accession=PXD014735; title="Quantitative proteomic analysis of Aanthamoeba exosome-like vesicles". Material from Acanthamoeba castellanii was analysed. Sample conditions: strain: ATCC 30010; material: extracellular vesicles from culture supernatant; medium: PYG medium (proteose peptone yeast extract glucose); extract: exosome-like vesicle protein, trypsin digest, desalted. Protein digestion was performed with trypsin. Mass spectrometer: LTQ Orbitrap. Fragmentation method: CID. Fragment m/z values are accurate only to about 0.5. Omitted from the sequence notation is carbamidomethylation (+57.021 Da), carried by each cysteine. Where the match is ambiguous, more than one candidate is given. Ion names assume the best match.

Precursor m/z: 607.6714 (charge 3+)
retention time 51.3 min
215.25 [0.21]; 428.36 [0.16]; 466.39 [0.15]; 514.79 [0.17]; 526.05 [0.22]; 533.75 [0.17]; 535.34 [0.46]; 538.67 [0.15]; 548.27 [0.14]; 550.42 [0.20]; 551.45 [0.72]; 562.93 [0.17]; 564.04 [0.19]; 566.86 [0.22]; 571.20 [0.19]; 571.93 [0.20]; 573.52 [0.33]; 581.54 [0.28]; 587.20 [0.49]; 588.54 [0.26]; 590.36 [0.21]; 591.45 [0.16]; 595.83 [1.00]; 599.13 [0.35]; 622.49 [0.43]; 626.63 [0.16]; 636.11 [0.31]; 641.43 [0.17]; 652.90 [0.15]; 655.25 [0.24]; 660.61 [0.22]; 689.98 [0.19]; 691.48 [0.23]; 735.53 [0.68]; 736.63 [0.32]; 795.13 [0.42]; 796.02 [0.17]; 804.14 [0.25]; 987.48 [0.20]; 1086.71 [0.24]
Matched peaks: y4 551.45, y5 622.49, y6 735.53, y15(2+) 804.14, b2 215.25, b10 987.48, b11 1086.71, b13(2+) 636.11, y15-H2O(2+) 795.13, b6 or y12(2+) 641.43, y6 M+1 736.63
Candidate peptides:
1. TLDPITTGTSVLAIQYK	highly likely, 90%
Mass error: -0.4 ppm
Matched intensity: 35%
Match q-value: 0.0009
From protein: Proteasome subunit beta (ACA1_159830, L8HAD3)
Location: 47-63
Taxon: Acanthamoeba castellanii
Measured neutral mass: 1819.992 Da
Residues the ladder does not order: T1-L2, D3-S10, I14-K17